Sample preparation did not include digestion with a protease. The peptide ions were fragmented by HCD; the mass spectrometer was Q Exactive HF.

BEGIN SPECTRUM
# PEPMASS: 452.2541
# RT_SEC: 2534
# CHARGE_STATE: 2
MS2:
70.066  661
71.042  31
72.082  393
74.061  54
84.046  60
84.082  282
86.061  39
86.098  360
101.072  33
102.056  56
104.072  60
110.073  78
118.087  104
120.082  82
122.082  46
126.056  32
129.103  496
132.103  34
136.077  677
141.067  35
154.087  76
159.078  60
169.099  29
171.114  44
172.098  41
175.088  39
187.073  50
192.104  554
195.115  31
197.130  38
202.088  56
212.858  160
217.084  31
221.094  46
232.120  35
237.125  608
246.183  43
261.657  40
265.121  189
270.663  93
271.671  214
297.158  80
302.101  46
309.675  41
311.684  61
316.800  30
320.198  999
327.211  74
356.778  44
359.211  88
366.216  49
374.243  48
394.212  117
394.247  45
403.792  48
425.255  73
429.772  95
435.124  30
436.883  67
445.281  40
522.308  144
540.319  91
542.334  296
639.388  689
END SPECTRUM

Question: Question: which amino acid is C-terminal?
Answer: V = valine.

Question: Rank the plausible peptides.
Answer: YTPPAGAKV (0.99)

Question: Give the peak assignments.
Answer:
imm(P): 70.066
imm(V): 72.082
imm(T): 74.061
imm(K-NH3): 84.082
y1: 118.087
imm(Y): 136.077
internal PA: 169.099
internal PP: 195.115
a2: 237.125
y2: 246.183
b2: 265.121
y6 2+: 271.671
internal PAGA: 297.158
y7-NH3 2+: 311.684
y7 2+: 320.198
y4: 374.243
internal PPAGA: 394.212
internal PAGAK: 425.255
y5: 445.281
internal PPAGAK: 522.308
y6: 542.334
y7: 639.388

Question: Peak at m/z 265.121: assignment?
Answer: The peak at m/z 265.121 comes from b2, that is, the first 2 residues (YT), charge 1+.

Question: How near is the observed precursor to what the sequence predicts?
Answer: Referenced to the computed m/z of 452.2504, the error is +8.3 ppm.

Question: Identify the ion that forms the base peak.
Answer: m/z 320.198: y7 2+, the last 7 residues (PPAGAKV), charge 2+.